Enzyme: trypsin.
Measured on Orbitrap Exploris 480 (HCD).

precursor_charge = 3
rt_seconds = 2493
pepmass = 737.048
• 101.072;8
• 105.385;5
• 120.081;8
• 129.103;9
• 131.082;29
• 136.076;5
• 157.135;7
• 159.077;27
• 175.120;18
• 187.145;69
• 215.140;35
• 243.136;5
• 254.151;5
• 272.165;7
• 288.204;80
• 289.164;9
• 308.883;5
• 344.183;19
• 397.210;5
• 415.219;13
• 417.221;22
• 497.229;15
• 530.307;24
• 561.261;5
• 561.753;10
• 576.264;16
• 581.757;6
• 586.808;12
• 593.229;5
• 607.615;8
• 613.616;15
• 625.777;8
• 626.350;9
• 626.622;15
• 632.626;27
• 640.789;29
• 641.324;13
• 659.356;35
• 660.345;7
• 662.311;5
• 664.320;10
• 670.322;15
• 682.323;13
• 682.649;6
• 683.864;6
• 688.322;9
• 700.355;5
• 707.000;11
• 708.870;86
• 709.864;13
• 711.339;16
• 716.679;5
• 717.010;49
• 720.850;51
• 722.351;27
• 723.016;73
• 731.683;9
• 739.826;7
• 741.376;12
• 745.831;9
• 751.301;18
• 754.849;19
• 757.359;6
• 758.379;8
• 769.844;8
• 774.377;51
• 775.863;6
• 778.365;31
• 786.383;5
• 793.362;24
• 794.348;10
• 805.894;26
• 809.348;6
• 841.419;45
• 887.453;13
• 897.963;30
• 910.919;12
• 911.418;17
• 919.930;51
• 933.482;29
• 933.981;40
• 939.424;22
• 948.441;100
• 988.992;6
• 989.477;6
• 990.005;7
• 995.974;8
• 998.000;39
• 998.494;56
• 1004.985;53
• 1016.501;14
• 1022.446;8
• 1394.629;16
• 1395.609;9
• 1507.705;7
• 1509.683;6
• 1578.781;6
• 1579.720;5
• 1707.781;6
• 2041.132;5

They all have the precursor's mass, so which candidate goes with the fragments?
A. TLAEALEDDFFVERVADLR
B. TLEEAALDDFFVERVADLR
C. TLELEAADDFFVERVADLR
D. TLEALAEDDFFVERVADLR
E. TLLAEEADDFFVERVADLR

The peptide is TLEALAEDDFFVERVADLR (D). b and y ions matched: 10 for A, 9 for B, 9 for C, 13 for D and 8 for E.

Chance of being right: 99%
Identified fragments: 175.12 -> y_1; 288.20 -> y_2; 626.35 -> y_10++; 683.86 -> y_11++; 741.38 -> y_12++; 805.89 -> y_13++; 841.42 -> y_14++; 897.96 -> y_15++; 933.48 -> y_16++; 998.00 -> y_17++; 215.14 -> b_2; 344.18 -> b_3; 415.22 -> b_4; 988.99 -> y_17-H2O++; 989.48 -> y_17-NH3++; 397.21 -> b_4-H2O; 187.15 -> a_2; 120.08 -> imm. F; 933.98 -> y_16++ 13C; 998.49 -> y_17++ 13C